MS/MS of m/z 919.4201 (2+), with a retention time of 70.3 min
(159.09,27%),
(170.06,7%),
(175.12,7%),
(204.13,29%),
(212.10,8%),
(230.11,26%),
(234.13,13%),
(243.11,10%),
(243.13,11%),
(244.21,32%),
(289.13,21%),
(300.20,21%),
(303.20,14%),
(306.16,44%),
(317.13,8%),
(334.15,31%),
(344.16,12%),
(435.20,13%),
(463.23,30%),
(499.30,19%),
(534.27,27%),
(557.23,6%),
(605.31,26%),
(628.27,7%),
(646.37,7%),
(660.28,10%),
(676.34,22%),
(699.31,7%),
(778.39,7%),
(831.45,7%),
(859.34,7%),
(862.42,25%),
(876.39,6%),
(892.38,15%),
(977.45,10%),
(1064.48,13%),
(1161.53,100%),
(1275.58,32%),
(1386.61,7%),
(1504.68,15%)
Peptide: WFTQNPSDWAAAC(+57.02)VGK
Conf.: 99%
Modifications: carbamidomethylation on C13 | Elemental formula: C83H116N22O24S | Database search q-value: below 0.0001 | Species: Entamoeba histolytica | Precursor neutral mass: 1836.826 Da
Peak labels: 159.09 = imm W, 204.13 = y2, 212.10 = internal NP, 230.11 = internal TQ, 243.11 = internal QN, 303.20 = y3, 306.16 = a2, 317.13 = internal C(+57.02)VG, 334.15 = b2, 344.16 = internal TQN, 435.20 = b3, 463.23 = y4, 534.27 = y5, 557.23 = internal PSDWA, 605.31 = y6, 628.27 = internal PSDWAA, 660.28 = b5-NH3, 676.34 = y7, 862.42 = y8, 977.45 = y9, 1064.48 = y10, 1161.53 = y11, 1275.58 = y12, 1386.61 = y13-NH3, 1504.68 = y14

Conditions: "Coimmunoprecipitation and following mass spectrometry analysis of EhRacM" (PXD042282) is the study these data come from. This sample is of Entamoeba histolytica HM-1:IMSS origin. Experimental condition: strain: HM-1:IMSS; material: trophozoites; genotype: empty vector (pEhEx-HA mock); treatment: DSP crosslinking; medium: BIS medium; extract: anti-HA co-immunoprecipitation eluate. Proteins were cut into peptides with trypsin. Run on Orbitrap Fusion Lumos.